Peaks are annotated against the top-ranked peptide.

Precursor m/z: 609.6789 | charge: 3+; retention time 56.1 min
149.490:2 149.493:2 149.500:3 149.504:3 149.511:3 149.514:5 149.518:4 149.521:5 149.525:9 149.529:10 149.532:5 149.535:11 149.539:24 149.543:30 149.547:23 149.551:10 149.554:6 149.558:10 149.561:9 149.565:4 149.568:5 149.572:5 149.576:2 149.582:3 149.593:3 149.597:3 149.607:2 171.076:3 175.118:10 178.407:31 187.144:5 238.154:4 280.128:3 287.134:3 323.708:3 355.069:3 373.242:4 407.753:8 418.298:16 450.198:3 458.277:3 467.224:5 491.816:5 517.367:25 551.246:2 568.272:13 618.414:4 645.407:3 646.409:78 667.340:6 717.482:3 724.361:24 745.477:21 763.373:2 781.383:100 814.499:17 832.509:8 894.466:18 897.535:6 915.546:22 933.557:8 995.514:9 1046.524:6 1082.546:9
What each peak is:
175.118	y1 +R
467.224	y3 +YE
568.272	y4 +T
667.340	y5 +V
724.361	y6 +G
781.383	y7 +G
894.466	y8 +I
995.514	y9 +T
1082.546	y10 +S
418.298	b1 +[TMTpro]-L
517.367	b2 +V
646.409	b3 +E
745.477	b4 +V
832.509	b5 +S
933.557	b6 +T
287.134	y2-NH3
450.198	y3-NH3
551.246	y4-NH3
763.373	y7-H2O
814.499	b5-H2O
915.546	b6-H2O
618.414	a3
717.482	a4
Best candidate: [TMTpro]-LVEVSTIGGVTYER
ID confidence: very high, 99%
Modified residues: a TMTpro tag on the N-terminus | Elemental formula: C75[13C]7H136N18[15N]2O26 | Mass error: +2.1 ppm | Bond coverage: 12 of 13 | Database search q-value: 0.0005 | Measured neutral mass: 1826.015 Da | Residues whose order the peaks leave open: Y12-E13

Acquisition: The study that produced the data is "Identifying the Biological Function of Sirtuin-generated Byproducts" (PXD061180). The biological source of the sample is Homo sapiens. The sample: strain: HCT116; material: cell lysate; extract: soluble fraction after 48-58 °C heat gradient; multiplexed treatments: water control, O-acetyl-ADP-ribose, ADP-ribose, nicotinamide, NAD, AMP (1 mM each). Digestion of the proteins employed trypsin. For these measurements the instrument was Orbitrap Fusion Lumos and fragmentation was done by HCD.